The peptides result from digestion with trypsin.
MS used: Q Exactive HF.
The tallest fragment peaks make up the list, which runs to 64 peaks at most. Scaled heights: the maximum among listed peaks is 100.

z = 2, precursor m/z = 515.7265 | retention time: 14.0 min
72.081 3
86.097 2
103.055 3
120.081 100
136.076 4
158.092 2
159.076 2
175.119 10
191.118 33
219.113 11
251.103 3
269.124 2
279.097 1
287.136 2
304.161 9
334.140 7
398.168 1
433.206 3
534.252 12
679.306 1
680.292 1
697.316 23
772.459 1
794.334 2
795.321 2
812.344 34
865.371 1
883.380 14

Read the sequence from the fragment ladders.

The 2+ precursor ion, m/z 515.7265, has neutral mass 1029.438 Da.

For the y series, read from the C-terminus and start from water plus a proton (19.018):
y1 175.119: +156.101 = R
y2 304.161: +129.042 = E
y3 433.206: +129.045 = E
y4 534.252: +101.046 = T
y5 697.316: +163.064 = Y
y6 812.344: +115.028 = D
y7 883.380: +71.036 = A
The gap from the last y ion to the whole peptide (MH+) is 147.07, which corresponds to F

Reading the b ions from the N-terminus, with a proton (1.007) as the start:
b2 219.113: +218.106 = perhaps A + F (order unknown)
b3 334.140: +115.027 = D

The matched sequence, FADYTEER, has a theoretical mass of 1029.440 Da.

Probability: 99%
What each peak is: 120.08 (F immonium) | 136.08 (Y immonium) | 158.09 (y1-NH3+) | 175.12 (y1+) | 191.12 (a2+) | 219.11 (b2+) | 251.10 (DY-CO internal) | 279.10 (DY internal) | 287.14 (y2-NH3+) | 304.16 (y2+) | 334.14 (b3+) | 433.21 (y3+) | 534.25 (y4+) | 679.31 (y5-H2O+) | 680.29 (y5-NH3+) | 697.32 (y5+) | 794.33 (y6-H2O+) | 795.32 (y6-NH3+) | 812.34 (y6+) | 865.37 (y7-H2O+) | 883.38 (y7+)